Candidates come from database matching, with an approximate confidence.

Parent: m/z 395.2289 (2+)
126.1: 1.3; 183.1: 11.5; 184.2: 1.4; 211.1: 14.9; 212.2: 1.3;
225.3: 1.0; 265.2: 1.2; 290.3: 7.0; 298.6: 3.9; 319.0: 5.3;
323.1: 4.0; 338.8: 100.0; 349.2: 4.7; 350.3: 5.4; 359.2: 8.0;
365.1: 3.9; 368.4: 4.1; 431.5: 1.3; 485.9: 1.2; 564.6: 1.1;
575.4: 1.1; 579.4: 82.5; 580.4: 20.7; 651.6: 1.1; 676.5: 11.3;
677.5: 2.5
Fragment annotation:
265.2  y2
579.4  y5
290.3  y5++
676.5  y6
338.8  y6++
211.1  b2
183.1  a2
580.4  y5 iso1
677.5  y6 iso1
Peptide call: IPKDAFV [0.90]
Mods: none | Formula: C38H60N8O10 | Calculated mass: 788.4432 Da | Precursor mass error: +0.0 ppm | Share of listed intensity explained: 83% | Bonds covered: 3 of 6 | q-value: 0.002 | Residues whose order the peaks leave open: K3-A5, F6-V7

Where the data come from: Sample organism: Arabidopsis thaliana. Protein cleavage by trypsin. Recorded on LTQ Orbitrap Velos. Low-resolution MS/MS; allow 0.5 m/z on fragment masses.